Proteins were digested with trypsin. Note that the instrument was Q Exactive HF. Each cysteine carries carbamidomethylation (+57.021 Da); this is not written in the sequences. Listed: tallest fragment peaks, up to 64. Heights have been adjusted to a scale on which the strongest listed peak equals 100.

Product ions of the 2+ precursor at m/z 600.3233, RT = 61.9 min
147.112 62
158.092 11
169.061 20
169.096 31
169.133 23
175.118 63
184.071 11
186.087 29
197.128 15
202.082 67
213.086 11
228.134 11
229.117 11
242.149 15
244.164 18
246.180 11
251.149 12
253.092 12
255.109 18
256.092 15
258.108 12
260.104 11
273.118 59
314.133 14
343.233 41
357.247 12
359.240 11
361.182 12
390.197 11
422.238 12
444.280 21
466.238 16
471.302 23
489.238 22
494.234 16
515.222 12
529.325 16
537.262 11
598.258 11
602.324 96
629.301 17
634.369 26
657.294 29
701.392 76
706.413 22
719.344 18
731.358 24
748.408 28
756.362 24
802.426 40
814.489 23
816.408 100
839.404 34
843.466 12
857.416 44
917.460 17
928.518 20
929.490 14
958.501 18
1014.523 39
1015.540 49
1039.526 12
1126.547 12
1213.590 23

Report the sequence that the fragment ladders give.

Precursor record: m/z 600.3233 | charge 2+ | neutral mass 1198.632 Da.

y fragments, read from the C-terminus, starting with one water and one proton (19.018):
y1 147.112: +128.094 = K
y2 246.180: +99.068 = V
y3 343.233: +97.053 = P
y4 444.280: +101.047 = T
y6 706.413: +262.133 = a gap that could be V + Y
y7 843.466: +137.053 = H
y8 958.501: +115.035 = D
From the final y ion to the whole peptide (MH+): 241.14 = a gap that could be L/I + Q

b series, reading in from the N-terminus, initial value a proton (1.007):
b 242.149: +241.142 = a gap that could be L/I + Q
b 494.234: +252.085 = a gap that could be D + H
b 657.294: +163.060 = Y
b 756.362: +99.068 = V
b 857.416: +101.054 = T
The gap from the last b ion to the whole peptide (MH+, less water) is 324.21, which corresponds to an unread stretch

What the steps support is [241.142]DHYVTPVK; they leave the rest open.

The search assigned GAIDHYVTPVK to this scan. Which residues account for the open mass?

241.142: GAI, 241.143 by calculation
Whole peptide: calculated 1198.635 Da, measured 1198.632.

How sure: 99%
Peaks accounted for:
- y1, 147.112
- b3, 242.149
- y2, 246.180
- y3, 343.233
- y7++, 422.238
- y4, 444.280
- a5, 466.238
- b5, 494.234
- int(DHYV), 515.222
- a6, 629.301
- b6, 657.294
- y6, 706.413
- b7, 756.362
- b8-H2O, 839.404
- y7, 843.466
- b8, 857.416
- y8, 958.501
Probably mixed in: SAPAMQSSGSFNYARPK, 3+, precursor 600.29. Ions: y2 244.164, y4 471.302, y6 748.408, y9 1039.526, y11 1213.590